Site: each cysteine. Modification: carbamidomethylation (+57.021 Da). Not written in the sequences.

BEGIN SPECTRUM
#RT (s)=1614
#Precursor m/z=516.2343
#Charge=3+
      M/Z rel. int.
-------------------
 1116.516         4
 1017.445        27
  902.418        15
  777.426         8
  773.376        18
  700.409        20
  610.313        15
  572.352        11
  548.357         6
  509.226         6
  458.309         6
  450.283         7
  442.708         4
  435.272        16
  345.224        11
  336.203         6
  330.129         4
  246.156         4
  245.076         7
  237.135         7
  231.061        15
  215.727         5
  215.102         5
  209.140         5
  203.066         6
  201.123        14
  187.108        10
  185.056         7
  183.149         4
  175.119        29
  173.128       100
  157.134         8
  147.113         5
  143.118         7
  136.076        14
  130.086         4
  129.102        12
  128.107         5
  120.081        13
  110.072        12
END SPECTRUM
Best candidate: SLDDVDEYCFKR
Match probability: 0.99
Mods: only the fixed ones
Calculated monoisotopic mass: 1545.6770 Da
Precursor error: +2.7 ppm
Intensity explained: 65%
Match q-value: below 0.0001
Protein: Lysosomal Pro X carboxypeptidase (EmuJ_000456150, A0A068Y564)
Species: Echinococcus multilocularis
Ions assigned: 173.128 is a(2); 175.119 is y(1); 1017.445 is y(7); 773.376 is y(5); 902.418 is y(6); 231.061 is internal-DD; 610.313 is y(4); 201.123 is b(2); 136.076 is imm Y; 120.081 is imm F; 187.108 is internal-DV-CO; 245.076 is internal-DE; 450.283 is y(3); 203.066 is internal-DD-CO; 509.226 is y(7)^2; 215.102 is internal-DV; 442.708 is y(6)-H2O^2; 330.129 is internal-DDV; 1116.516 is y(8)
Another precursor seems to contribute: HVVVIGDGAGANIVAR [z=3] - 237.135 is b(2); 246.156 is y(2); 336.203 is b(3); 345.224 is y(3); 435.272 is b(4); 458.309 is y(4); 548.357 is b(5); 572.352 is y(5); 700.409 is y(7); 777.426 is b(8)

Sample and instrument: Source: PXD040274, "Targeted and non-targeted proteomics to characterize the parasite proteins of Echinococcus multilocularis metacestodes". Taxonomy: Echinococcus multilocularis. Protease used: trypsin. Fragmentation mode: HCD.